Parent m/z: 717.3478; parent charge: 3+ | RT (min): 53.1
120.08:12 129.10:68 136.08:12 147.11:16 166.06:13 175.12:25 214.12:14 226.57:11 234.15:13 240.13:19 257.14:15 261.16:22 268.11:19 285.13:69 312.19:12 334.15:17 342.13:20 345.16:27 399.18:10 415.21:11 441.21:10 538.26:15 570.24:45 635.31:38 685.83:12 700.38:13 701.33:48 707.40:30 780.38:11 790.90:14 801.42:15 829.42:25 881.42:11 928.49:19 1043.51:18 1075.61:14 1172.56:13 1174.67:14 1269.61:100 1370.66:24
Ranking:
  FHNGNPLTPEDVKYSFER - confident
Formula: C97H140N26O30; Monoisotopic mass: 2149.0229 Da; Error: -0.6 ppm; Protein match: ABC-type dipeptide transport system, periplasmic component (Ferpe_0304, H9UAA2); Position in protein: 102-119
Fragment annotation:
- immonium F, 120.08
- immonium Y, 136.08
- y1, 175.12
- a2, 257.14
- b2, 285.13
- int(PLT), 312.19
- b6^2+, 334.15
- int(PED), 342.13
- b3, 399.18
- y6^2+, 415.21
- y4, 538.26
- b5, 570.24
- y10^2+, 635.31
- y11^2+, 685.83
- y5, 701.33
- b7, 780.38
- y13^2+, 790.90
- y6, 829.42
- b8, 881.42
- y7, 928.49
- y8, 1043.51
- y9, 1172.56
- y10, 1269.61
- y11, 1370.66

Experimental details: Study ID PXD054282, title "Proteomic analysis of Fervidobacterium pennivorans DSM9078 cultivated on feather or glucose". This sample is of Fervidobacterium pennivorans DSM 9078 origin. Experimental condition: strain: DSM 9078; genome: CP003260. Protease for the digest: trypsin. Note that the instrument was Orbitrap Exploris 480.